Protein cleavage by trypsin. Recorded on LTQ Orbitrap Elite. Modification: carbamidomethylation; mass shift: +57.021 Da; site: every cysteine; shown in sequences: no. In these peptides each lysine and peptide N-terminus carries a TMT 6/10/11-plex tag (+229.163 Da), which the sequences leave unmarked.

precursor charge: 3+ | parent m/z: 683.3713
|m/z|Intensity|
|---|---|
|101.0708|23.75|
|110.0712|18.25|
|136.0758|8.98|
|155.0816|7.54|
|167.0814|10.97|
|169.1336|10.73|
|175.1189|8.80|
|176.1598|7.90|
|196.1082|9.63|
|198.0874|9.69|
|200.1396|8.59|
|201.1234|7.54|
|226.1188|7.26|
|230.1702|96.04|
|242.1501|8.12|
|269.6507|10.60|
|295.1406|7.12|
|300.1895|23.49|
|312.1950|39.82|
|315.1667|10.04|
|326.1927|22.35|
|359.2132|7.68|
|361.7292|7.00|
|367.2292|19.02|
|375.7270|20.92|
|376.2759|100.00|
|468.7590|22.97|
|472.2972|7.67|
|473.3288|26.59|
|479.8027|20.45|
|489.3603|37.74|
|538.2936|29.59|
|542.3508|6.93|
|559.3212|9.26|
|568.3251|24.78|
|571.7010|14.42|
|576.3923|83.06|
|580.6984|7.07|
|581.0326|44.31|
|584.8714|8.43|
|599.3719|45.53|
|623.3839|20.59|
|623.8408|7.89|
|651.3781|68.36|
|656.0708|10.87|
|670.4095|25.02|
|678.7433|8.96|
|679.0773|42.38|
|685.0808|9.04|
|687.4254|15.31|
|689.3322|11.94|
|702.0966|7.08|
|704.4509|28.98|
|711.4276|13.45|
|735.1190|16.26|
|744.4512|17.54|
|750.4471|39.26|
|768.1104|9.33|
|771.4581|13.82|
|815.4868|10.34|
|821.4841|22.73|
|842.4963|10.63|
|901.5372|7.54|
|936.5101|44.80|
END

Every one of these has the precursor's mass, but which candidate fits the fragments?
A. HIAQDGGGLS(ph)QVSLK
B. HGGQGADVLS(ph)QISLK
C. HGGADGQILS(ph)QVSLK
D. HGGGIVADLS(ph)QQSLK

D.

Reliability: 99%
Assignments: 101.07 imm. Q, 110.07 imm. H, 201.12 internal-SL, 230.17 tag ion, 269.65 b4++, 326.19 b5++, 367.23 b1+, 375.73 b6++, 376.28 y1+, 468.76 b8++, 489.36 y2+, 538.29 b4+, 576.39 y3+, 623.38 a5+, 623.84 b11-H3PO4++, 651.38 b5+, 687.43 y4-NH3+, 704.45 y4+, 750.45 b6+, 815.49 y5-NH3+, 821.48 b7+, 901.54 y6-H3PO4+, 936.51 b8+